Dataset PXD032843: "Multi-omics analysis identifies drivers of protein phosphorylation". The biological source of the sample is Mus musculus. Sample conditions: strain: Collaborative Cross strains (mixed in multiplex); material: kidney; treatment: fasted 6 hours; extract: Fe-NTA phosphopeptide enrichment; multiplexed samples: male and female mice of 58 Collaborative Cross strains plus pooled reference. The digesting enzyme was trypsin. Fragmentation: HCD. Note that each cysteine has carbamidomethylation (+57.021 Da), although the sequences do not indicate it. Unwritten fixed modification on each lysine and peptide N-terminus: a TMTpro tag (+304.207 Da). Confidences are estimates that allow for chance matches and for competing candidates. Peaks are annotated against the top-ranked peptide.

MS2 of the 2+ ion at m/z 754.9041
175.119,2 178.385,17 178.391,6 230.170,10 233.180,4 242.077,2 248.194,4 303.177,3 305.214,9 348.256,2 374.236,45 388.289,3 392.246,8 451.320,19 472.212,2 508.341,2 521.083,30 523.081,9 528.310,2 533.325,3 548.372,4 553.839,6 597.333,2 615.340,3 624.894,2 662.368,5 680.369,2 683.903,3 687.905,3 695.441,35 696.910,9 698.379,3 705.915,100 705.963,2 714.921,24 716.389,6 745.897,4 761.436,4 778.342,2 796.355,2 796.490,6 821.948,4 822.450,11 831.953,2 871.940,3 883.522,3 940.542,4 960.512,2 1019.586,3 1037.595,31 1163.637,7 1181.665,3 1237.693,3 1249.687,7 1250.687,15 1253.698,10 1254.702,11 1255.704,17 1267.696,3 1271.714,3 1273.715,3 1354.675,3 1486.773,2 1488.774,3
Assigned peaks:
451.320  y1
695.441  y3
796.490  y4
883.522  y5
940.542  y6
1037.595  y7
472.212  b1
1019.586  y7-H2O
528.310  b3-H3PO4
615.340  b4-H3PO4
716.389  b5-H3PO4
796.355  b5-H2O
960.512  b7-H3PO4
705.915  precursor-H3PO4²⁺
745.897  precursor-H2O²⁺
305.214  tag ion
Likeliest peptide: S(ph)PGSTPFK
Confidence: 0.99
Formula: C53[13C]14H108N11[15N]4O21P
Bonds covered: 6 of 7
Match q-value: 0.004
Protein: LIM and calponin homology domains-containing protein 1 (Limch1, Q3UH68)
Location: 757-764
Species: Mus musculus
Measured neutral mass: 1507.794 Da